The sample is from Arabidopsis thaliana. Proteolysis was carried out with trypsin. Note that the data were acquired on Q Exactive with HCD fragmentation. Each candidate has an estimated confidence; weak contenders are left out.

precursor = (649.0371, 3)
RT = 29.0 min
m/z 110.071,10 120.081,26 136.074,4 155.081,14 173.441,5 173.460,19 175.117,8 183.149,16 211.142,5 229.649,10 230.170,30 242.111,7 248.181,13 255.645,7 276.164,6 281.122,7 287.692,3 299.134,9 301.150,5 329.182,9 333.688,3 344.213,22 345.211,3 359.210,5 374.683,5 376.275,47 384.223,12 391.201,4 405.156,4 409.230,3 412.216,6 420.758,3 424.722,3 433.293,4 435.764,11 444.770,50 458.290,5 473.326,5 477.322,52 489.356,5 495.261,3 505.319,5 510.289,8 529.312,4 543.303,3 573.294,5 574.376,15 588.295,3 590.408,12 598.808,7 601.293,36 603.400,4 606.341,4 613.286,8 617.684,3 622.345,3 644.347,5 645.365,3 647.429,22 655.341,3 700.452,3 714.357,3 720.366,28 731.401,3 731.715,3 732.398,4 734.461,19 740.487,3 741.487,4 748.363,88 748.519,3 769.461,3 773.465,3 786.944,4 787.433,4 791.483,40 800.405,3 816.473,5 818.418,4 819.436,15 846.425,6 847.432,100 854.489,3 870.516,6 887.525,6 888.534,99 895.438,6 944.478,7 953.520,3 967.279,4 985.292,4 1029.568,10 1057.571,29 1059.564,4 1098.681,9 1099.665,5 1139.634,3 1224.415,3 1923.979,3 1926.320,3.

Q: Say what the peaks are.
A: imm F 120.081, internal PG 155.081, internal PI-CO 183.149, internal PI 211.142, whole tag 230.170, internal PGS 242.111, internal PGSG 299.134, b1 344.213, y1 376.275, internal PC[+57.0215]F 405.156, internal PGSGL 412.216, y7-H2O 2+ 435.764, y7 2+ 444.770, y2 477.322, y3 590.408, b3 601.293, y4 647.429, a4 720.366, y5 734.461, b4 748.363, y6-H2O 773.465, y6 791.483, a5 819.436, b5 847.432, y7-H2O 870.516, y7 888.534, b6 944.478, a7 1029.568, b7 1057.571, y9 1098.681

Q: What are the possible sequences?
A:
  [+229.1629]-NPC[+57.0215]FVPIPGSGLTK[+229.1629] (99%)

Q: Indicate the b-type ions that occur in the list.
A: b1, b3, b4, b5, b6 and b7.

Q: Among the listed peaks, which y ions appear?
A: y1, y2, y3, y4, y5, y6, y7 and y9.